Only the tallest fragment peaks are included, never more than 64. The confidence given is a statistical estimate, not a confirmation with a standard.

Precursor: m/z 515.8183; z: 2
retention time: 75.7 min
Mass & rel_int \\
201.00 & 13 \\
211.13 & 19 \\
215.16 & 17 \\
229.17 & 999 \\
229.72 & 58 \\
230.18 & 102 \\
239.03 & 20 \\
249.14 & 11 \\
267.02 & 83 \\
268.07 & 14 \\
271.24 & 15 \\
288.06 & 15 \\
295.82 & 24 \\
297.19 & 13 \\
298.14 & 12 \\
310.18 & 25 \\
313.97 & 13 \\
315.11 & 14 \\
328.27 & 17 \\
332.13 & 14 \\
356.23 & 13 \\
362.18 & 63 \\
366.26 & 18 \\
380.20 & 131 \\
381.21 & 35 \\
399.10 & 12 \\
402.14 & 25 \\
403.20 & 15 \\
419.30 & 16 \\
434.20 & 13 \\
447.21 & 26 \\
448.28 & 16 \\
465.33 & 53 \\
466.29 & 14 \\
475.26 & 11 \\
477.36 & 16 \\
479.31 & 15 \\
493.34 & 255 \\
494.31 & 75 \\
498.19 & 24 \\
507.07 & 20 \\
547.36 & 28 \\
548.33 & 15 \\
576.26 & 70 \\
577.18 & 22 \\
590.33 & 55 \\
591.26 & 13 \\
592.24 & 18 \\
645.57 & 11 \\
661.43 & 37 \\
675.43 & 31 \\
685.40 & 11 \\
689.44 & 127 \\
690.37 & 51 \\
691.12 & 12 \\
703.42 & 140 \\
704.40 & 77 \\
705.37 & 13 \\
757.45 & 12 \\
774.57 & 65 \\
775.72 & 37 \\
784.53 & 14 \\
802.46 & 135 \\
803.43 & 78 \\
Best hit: HELLPLVPL
Match confidence: 99%
Theoretical neutral mass: 1029.6223 Da; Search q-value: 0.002; Neutral mass: 1029.622 Da; Residues whose order the peaks leave open: H1-E2, P8-L9
Fragment assignments: y2 229.17, b2 267.02, y3-H2O 310.18, b3-H2O 362.18, b3 380.20, b3 iso1 381.21, a4 465.33, b4 493.34, b4 iso1 494.31, b5 590.33, b5 iso1 591.26, a6 675.43, b6 703.42, b6 iso1 704.40, a7 774.57, b7 802.46, b7 iso1 803.43

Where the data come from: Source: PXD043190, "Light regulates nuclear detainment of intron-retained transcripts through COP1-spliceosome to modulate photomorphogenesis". The sample is from Arabidopsis thaliana. The sample: genotype: DCS6 overexpression (YFP tag); treatment: immunoprecipitation bait DCS6 (YFP tag). enzyme=trypsin. These are HCD spectra acquired on Orbitrap Fusion. Fragments were measured at unit resolution, so match them within 0.5 m/z.